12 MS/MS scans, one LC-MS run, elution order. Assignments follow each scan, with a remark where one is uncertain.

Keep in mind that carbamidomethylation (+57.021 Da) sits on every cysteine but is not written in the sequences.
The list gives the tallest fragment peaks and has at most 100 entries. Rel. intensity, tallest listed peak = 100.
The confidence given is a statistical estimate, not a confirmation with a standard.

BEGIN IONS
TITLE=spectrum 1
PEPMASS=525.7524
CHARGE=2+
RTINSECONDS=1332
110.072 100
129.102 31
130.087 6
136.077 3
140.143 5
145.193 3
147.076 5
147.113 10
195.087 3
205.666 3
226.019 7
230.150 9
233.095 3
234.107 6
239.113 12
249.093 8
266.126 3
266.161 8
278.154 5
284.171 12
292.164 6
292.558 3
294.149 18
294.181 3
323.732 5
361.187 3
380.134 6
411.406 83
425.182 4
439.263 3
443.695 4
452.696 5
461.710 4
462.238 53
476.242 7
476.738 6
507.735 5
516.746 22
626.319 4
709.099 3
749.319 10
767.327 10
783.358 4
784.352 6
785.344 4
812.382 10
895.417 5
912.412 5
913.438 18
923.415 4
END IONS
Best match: HTGENVEHK (favoured)
Labelled peaks:
147.113: y1+
284.171: y2+
626.319: y5+
812.382: y7+
913.438: y8+
239.113: b2+
425.182: b4+
767.327: b7+
452.696: b8++
129.102: y1-H2O+
130.087: y1-NH3+
266.161: y2-H2O+
895.417: y8-H2O+
749.319: b7-H2O+
443.695: b8-H2O++
516.746: precursor-H2O++
110.072: Imm-H

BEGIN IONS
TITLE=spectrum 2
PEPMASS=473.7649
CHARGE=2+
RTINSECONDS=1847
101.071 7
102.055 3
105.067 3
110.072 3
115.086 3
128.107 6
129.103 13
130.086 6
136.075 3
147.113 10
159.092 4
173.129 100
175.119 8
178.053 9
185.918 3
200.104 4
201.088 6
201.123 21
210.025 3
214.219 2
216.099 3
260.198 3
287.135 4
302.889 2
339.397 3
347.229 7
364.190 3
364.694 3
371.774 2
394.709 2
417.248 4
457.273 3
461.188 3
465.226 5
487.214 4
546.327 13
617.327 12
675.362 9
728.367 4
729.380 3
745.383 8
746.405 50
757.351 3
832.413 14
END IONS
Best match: SIAEAQSIK (probable)
Mods: none | Formula: C40H71N11O15 | Theoretical neutral mass: 945.5131 Da | Bond coverage: 6 of 8 | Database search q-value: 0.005 | Order not shown by the fragments: S1-I2, A5-Q6
Labelled peaks:
147.113: y1+
260.198: y2+
347.229: y3+
546.327: y5+
675.362: y6+
746.405: y7+
201.123: b2+
129.103: y1-H2O+
130.086: y1-NH3+
457.273: y4-H2O+
729.380: y7-NH3+
173.129: a2+
200.104: int AQ
201.088: int AE
216.099: int QS
287.135: int AQS
101.071: Imm-Q
102.055: Imm-E

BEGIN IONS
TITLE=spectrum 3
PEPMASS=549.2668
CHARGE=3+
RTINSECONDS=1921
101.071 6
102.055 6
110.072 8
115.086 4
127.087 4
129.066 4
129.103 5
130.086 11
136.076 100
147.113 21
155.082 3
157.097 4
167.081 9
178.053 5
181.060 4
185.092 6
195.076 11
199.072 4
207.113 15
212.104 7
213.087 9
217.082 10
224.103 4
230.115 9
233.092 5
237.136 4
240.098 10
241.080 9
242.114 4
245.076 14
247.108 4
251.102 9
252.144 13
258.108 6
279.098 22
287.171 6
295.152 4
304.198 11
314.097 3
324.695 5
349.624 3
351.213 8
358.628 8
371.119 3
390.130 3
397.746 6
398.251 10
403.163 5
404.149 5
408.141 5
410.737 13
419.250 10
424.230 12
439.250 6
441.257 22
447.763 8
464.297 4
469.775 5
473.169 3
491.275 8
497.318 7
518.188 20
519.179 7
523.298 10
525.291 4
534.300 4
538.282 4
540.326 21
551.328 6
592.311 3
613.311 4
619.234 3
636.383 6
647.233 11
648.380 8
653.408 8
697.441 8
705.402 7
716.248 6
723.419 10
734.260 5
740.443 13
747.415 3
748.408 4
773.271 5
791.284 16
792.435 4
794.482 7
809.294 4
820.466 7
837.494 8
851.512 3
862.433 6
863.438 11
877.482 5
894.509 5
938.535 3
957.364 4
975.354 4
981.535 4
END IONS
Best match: unassigned

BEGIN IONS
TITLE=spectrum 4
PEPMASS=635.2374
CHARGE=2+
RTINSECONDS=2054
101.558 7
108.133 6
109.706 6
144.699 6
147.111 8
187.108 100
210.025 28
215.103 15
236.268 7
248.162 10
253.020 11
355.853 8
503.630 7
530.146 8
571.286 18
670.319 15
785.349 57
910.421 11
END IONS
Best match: none found

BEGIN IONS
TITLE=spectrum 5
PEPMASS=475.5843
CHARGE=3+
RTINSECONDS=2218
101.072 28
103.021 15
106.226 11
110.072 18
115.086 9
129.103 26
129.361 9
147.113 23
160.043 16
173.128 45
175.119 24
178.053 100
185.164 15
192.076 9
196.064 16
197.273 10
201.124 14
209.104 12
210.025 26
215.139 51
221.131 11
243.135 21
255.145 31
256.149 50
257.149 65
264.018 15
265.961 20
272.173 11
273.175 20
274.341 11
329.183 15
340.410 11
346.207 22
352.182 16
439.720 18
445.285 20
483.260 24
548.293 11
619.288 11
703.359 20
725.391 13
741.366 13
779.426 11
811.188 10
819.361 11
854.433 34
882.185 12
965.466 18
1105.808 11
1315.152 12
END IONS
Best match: IESLQEELHQAK (probable)
Mods: none | Formula: C61H101N17O22 | Theoretical neutral mass: 1423.7307 Da | Bond coverage: 7 of 11 | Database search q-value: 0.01 | Order not shown by the fragments: I1-E2, L4-Q5, E7-L8, Q10-A11
Labelled peaks:
147.113: y1+
346.207: y3+
483.260: y4+
725.391: y6+
854.433: y7+
548.293: y9++
243.135: b2+
129.103: y1-H2O+
201.124: y2-NH3+
329.183: y3-NH3+
965.466: y8-NH3+
215.139: a2+
101.072: Imm-Q
110.072: Imm-H

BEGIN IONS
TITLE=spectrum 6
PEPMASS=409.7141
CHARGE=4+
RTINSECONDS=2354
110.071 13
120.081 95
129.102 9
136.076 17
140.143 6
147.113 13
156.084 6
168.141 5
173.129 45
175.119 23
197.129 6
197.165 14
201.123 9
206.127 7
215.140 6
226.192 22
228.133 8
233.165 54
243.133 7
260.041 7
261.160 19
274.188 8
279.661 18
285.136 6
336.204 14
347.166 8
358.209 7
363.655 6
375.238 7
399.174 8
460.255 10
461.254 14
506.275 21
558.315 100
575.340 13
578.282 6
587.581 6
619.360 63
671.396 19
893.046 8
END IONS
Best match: unidentified

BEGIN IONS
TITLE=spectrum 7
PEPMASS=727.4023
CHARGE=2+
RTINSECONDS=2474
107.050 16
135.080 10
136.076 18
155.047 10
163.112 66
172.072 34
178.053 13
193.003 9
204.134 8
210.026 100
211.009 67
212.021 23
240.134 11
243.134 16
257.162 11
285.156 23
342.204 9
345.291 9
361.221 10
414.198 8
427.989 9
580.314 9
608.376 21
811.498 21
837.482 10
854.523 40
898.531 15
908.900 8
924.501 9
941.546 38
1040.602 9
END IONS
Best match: no peptide assigned

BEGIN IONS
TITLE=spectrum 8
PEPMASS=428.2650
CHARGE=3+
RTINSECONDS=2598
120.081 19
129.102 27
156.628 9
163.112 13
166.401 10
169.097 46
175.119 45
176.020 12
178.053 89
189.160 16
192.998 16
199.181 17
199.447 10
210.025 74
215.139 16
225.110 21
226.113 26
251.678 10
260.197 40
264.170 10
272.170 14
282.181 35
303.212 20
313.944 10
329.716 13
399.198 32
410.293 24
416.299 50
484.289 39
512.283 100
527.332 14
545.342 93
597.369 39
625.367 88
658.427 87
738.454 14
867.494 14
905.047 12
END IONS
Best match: TAGPIKGLLSGLR (uncertain)
Labelled peaks:
175.119: y1+
545.342: y5+
658.427: y6+
329.716: y6++
625.367: b7+
738.454: b8+
264.170: y5-H2O++
597.369: a7+

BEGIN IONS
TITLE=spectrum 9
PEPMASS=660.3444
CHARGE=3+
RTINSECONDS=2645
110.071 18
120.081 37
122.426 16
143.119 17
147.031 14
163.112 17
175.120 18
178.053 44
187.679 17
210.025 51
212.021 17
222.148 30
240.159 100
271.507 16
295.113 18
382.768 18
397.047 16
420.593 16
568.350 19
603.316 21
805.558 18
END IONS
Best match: none found

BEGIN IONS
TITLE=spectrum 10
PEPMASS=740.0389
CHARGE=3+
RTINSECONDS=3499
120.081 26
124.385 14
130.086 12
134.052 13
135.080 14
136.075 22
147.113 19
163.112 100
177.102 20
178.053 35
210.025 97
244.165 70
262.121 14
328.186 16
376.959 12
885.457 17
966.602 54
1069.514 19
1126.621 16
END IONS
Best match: unknown

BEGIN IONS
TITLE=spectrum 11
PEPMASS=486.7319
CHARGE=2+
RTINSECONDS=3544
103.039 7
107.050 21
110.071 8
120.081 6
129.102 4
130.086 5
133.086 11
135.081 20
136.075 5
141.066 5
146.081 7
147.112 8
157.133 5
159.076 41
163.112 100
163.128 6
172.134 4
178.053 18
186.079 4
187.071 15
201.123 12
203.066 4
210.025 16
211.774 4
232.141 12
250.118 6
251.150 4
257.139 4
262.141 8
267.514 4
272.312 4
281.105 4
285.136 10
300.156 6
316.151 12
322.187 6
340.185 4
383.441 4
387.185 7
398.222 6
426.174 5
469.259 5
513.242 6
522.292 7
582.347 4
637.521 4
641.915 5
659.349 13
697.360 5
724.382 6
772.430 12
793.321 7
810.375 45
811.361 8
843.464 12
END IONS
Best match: none found
Part of the spectrum fits: DALSDLAIHFLDK [z=3] - y1+ 147.112, b2+ 187.071, y2+ 262.141, b3+ 300.156, b4+ 387.185, y4+ 522.292, y5+ 659.349, y6+ 772.430

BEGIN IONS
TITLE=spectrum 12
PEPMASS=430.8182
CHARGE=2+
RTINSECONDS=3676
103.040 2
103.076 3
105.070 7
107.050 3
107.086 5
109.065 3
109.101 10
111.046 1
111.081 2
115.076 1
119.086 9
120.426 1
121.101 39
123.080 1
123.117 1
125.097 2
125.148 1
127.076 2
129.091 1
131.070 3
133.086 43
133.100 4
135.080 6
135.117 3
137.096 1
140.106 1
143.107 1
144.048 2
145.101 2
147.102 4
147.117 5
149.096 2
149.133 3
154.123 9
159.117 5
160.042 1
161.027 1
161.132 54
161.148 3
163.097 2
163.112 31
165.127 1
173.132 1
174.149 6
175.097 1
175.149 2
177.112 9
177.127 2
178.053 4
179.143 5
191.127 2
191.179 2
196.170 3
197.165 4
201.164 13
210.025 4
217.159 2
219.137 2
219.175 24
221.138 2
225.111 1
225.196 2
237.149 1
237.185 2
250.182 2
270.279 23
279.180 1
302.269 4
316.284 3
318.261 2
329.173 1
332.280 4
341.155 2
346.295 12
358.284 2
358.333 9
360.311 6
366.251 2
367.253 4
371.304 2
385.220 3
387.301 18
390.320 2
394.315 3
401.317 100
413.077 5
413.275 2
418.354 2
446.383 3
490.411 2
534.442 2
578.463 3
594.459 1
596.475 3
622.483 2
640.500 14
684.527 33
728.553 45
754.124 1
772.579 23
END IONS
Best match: none found

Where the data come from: Proteins were subjected to digestion with trypsin. Which instrument and fragmentation? Q Exactive and HCD.